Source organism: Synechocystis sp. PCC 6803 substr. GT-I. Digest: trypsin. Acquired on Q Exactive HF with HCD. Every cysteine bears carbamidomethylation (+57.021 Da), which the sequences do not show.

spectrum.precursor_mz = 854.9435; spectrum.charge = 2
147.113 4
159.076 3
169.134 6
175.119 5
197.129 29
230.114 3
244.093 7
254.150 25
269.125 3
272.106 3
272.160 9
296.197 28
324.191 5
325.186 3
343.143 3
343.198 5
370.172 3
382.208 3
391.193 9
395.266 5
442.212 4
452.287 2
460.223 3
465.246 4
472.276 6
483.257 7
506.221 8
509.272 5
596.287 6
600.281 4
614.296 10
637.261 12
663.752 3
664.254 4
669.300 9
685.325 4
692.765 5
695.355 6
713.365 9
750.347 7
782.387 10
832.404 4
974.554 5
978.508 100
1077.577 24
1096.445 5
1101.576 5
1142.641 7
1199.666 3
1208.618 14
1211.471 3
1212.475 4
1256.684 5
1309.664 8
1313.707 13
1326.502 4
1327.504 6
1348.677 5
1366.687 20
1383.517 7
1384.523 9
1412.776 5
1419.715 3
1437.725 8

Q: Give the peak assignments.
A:
  978.508 y(9)
  197.129 VP internal
  296.197 VPV internal
  254.150 b(3)-H2O
  1077.577 y(10)
  1366.687 y(13)
  1208.618 y(11)
  614.296 b(7)-H2O
  782.387 y(7)
  669.300 y(6)
  713.365 b(8)-H2O
  272.160 b(3)
  1437.725 y(14)
  1309.664 y(12)
  483.257 b(6)-H2O
  169.134 VP-CO internal
  509.272 y(5)
  1348.677 y(13)-H2O
  343.198 b(4)
  147.113 y(1)
  1419.715 y(14)-H2O
  325.186 b(4)-H2O
  230.114 AGT internal
  159.076 b(2)
  382.208 b(5)-H2O

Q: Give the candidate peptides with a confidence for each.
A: GTIAGTMVPVLCGSAFK, 99%

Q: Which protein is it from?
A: Elongation factor G 2 (fusB, P74228), residues 247 to 263.

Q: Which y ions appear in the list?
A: y1, y5, y6, y7, y9, y10, y11, y12, y13 and y14.

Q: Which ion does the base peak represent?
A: m/z 978.508 is identified as y(9), representing the last 9 residues (PVLCGSAFK), charge 1+.

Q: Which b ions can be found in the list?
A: b2, b3 and b4.